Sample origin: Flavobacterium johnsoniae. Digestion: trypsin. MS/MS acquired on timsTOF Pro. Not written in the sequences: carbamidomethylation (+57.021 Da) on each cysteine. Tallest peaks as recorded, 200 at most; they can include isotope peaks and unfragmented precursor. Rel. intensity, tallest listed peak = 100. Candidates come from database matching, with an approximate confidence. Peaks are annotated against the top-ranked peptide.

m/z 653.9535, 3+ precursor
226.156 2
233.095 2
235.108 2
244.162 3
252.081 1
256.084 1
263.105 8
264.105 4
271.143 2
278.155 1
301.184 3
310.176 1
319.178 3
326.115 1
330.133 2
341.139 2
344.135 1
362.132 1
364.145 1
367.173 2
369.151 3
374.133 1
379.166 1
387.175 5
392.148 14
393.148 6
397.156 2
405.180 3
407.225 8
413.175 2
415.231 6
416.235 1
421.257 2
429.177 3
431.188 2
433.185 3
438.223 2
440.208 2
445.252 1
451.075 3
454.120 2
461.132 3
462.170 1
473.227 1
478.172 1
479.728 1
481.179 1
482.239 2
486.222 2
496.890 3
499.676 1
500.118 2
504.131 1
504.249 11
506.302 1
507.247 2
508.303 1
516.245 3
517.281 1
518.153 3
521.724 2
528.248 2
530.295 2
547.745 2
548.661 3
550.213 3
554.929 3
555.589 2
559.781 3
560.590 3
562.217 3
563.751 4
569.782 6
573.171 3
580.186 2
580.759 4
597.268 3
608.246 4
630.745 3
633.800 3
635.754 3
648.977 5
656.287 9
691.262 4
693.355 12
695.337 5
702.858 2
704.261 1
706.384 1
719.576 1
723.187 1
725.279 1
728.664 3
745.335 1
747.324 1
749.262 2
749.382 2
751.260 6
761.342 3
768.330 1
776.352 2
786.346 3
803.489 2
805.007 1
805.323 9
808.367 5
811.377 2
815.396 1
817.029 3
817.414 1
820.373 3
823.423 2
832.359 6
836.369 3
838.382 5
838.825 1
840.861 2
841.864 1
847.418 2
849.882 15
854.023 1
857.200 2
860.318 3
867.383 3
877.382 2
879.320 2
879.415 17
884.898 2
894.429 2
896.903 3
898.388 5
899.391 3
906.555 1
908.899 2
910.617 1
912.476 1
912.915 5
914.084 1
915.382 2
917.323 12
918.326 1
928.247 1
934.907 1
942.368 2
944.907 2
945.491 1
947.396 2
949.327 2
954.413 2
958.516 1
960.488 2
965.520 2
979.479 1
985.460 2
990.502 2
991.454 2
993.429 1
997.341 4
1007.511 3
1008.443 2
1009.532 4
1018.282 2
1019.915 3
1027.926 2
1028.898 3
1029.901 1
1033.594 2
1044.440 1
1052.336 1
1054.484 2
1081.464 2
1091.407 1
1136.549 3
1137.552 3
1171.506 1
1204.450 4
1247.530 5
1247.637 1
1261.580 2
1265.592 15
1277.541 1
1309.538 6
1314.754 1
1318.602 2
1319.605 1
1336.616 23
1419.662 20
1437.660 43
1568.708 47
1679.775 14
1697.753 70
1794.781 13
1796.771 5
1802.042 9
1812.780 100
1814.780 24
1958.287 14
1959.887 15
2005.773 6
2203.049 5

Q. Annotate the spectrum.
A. 226.16 = y2-H2O, 233.10 = int(MT), 235.11 = a2, 244.16 = y2, 263.11 = b2, 301.18 = y3, 330.13 = int(AEE), 364.15 = a3, 374.13 = b3-H2O, 392.15 = b3, 393.15 = b3 13C, 415.23 = y4, 416.24 = y4 13C, 440.21 = y8++, 504.25 = y9++, 691.26 = b12-NH3++, 776.35 = y14-NH3++, 808.37 = y7, 840.86 = y15-NH3++, 879.42 = y8, 898.39 = y16-NH3++, 1007.51 = y9, 1081.46 = b9, 1136.55 = y10, 1137.55 = y10 13C, 1265.59 = y11, 1318.60 = y12-H2O, 1319.61 = y12-H2O 13C, 1336.62 = y12, 1419.66 = y13-H2O, 1437.66 = y13, 1568.71 = y14, 1679.78 = y15-H2O, 1697.75 = y15, 1794.78 = y16-H2O, 1812.78 = y16

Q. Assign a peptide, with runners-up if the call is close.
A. FDEMTAEEKADMFNGPK
ID confidence: high, 99%

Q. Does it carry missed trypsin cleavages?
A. 1 (after K9).

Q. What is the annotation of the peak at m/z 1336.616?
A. The ion at m/z 1336.616 is y12, corresponding to the last 12 residues (AEEKADMFNGPK), charge 1+.

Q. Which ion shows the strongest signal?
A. What appears at m/z 1812.780 is y16, namely the last 16 residues (DEMTAEEKADMFNGPK), charge 1+.

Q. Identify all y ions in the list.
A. y2, y3, y4, y7, y8, y9, y10, y11, y12, y13, y14, y15 and y16.